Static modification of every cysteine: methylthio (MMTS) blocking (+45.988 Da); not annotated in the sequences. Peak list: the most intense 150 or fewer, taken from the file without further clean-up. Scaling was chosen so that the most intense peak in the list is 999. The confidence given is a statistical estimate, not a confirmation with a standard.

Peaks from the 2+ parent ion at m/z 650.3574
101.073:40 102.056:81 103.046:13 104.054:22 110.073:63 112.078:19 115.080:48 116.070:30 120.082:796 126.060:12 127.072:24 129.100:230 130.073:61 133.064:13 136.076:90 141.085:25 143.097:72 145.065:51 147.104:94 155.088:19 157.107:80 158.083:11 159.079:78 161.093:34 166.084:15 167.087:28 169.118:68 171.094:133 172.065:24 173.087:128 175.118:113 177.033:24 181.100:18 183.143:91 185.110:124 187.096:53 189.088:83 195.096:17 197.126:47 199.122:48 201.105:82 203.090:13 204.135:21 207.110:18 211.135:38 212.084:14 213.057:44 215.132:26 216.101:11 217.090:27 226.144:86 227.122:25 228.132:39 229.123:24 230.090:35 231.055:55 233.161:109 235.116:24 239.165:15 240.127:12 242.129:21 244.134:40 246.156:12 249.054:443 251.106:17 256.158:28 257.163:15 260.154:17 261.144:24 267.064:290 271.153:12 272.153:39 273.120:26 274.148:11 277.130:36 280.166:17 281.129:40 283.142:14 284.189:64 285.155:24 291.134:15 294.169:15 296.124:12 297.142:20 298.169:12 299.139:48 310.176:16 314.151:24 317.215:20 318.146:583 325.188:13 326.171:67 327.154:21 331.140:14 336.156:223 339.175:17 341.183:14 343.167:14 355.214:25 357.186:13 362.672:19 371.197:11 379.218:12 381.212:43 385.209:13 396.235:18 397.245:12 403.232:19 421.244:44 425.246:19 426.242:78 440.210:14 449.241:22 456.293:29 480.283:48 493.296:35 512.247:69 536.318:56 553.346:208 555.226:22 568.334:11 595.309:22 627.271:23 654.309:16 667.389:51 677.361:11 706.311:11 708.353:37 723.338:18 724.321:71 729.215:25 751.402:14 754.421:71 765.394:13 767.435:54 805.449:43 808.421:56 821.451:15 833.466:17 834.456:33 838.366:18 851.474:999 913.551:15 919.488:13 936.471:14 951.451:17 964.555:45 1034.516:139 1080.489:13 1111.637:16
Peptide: TSFIPSNPPALR
Probability correct: 99%
Modifications: none | Matched intensity: 41% | Bonds covered: 8 of 11 | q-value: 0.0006 | Observed mass: 1298.700 Da | Stretches of unproven order: T1-S2, P9-L11
Marked peaks:
120.082: imm F
157.107: y1-H2O
161.093: a2
175.118: y1
189.088: b2
318.146: b3-H2O
336.156: b3
421.244: a4
426.242: y8++
449.241: b4
456.293: y4
536.318: y5-NH3
553.346: y5
667.389: y6
754.421: y7
833.466: y8-H2O
834.456: y8-NH3
851.474: y8
964.555: y9
1111.637: y10

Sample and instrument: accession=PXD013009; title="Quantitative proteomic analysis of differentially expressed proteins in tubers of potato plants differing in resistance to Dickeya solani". The sample comes from Solanum tuberosum. Sample conditions: material: tuber tissue. The protease here was trypsin. Mass spectrometer: Q Exactive.